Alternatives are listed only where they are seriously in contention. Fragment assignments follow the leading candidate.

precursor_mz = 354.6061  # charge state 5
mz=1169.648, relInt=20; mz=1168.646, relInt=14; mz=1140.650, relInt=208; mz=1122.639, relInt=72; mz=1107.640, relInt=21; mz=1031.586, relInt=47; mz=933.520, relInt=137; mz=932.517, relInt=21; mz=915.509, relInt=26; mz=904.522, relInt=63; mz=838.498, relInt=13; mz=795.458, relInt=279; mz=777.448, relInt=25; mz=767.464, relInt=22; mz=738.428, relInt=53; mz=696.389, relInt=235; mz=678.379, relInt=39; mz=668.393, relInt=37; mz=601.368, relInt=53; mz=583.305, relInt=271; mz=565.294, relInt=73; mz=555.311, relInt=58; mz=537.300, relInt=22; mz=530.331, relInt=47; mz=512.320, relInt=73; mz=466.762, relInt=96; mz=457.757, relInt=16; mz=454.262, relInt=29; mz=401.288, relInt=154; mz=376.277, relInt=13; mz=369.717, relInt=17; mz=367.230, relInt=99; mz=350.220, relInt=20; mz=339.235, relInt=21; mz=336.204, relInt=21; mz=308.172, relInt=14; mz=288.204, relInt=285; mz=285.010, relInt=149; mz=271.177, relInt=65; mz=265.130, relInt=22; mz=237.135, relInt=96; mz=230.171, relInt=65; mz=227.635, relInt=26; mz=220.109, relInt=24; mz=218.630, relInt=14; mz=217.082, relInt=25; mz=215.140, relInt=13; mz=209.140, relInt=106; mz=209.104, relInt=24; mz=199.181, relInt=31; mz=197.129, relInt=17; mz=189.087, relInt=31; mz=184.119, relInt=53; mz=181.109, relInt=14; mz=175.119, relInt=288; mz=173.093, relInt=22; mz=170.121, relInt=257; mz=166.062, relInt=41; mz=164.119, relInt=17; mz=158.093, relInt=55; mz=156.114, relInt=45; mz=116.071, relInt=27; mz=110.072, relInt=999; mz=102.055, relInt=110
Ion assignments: y1 at 175.119, y2 at 288.204, y3 at 401.288, y4 at 530.331, y5 at 601.368, y6 at 738.428, y6++ at 369.717, b1 at 367.230, b1++ at 184.119, b2 at 454.262, b2++ at 227.635, b3 at 583.305, b4 at 696.389, b5 at 795.458, b6 at 932.517, b6++ at 466.762, b7 at 1031.586, b8 at 1168.646, y1-NH3 at 158.093, y2-NH3 at 271.177, y4-H2O at 512.320, b2-H2O++ at 218.630, b3-H2O at 565.294, b4-H2O at 678.379, b5-H2O at 777.448, b6-H2O++ at 457.757, a1 at 339.235, a3 at 555.311, a4 at 668.393, a5 at 767.464, a6 at 904.522, a8 at 1140.650, internal HA-CO at 181.109, internal SE-CO at 189.087, internal HA at 209.104, internal VH-CO at 209.140, internal SE at 217.082, internal VH at 237.135, internal VHA at 308.172, internal VHV at 336.204, internal LVH at 350.220, Imm-E at 102.055, Imm-H at 110.072, cleaved tag at 230.171, b8 13C at 1169.648
Match: [+229.1629]-HSELVHVHAELLR
Confidence: 0.99
PTMs: a TMT 6/10/11-plex tag on the N-terminus | Chemical formula: C76[13C]4H130N23[15N]O21 | Monoisotopic mass: 1767.9947 Da | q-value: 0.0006 | Protein: Huntingtin-interacting protein 1-related protein (HIP1R, O75146) | Protein's organism: Homo sapiens | Order not shown by the fragments: none

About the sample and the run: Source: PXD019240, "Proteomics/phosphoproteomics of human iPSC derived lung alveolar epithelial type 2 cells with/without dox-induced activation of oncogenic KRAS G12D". Origin (species): Homo sapiens. The sample: strain: iPSC line with NKX2-1 GFP and SFTPC tdTomato reporters; material: iPSC-derived alveolar epithelial type 2 cells; genotype: doxycycline-inducible KRAS G12D in AAVS1; extract: whole proteome; tmt mix: doxycycline vs vehicle. Enzyme used for proteolysis: trypsin. Instrument: Q Exactive HF-X. Fragments with a clear isotope pattern were recalculated as singly charged ions.